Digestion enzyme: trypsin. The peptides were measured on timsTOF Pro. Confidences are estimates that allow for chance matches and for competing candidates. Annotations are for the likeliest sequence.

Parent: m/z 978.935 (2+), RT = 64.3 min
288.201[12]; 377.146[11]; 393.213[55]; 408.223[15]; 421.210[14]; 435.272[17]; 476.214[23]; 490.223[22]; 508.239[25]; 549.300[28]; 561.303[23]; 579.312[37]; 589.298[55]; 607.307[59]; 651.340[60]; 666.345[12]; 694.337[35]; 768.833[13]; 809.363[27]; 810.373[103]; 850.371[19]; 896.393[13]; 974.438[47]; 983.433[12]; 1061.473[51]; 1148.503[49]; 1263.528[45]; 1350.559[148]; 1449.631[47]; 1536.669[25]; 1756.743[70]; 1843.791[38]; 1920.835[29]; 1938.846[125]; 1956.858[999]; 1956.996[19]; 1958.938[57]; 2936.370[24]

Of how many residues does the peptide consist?
A total of 17 residues.

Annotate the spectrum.
y_2 at 288.201, y_3 at 435.272, y_5 at 651.340, y_7 at 974.438, y_8 at 1061.473, y_9 at 1148.503, y_10 at 1263.528, y_11 at 1350.559, y_12 at 1449.631, y_13 at 1536.669, y_13++ at 768.833, y_14++ at 850.371, y_15 at 1756.743, y_16 at 1843.791, b_4 at 421.210, b_5 at 508.239, b_6 at 607.307, b_7 at 694.337, b_8 at 809.363, b_9 at 896.393, b_10 at 983.433, b_5-H2O at 490.223, b_6-H2O at 589.298, a_4 at 393.213, a_6 at 579.312, a_7 at 666.345, precursor at 1956.858

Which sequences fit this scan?
LSGYSVSDSSYC[Carbamidomethyl]TDFIR
Match probability: 99%

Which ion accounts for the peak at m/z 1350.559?
The ion observed at m/z 1350.559 is y_11. It represents the last 11 residues (SDSSYCTDFIR), charge 1+.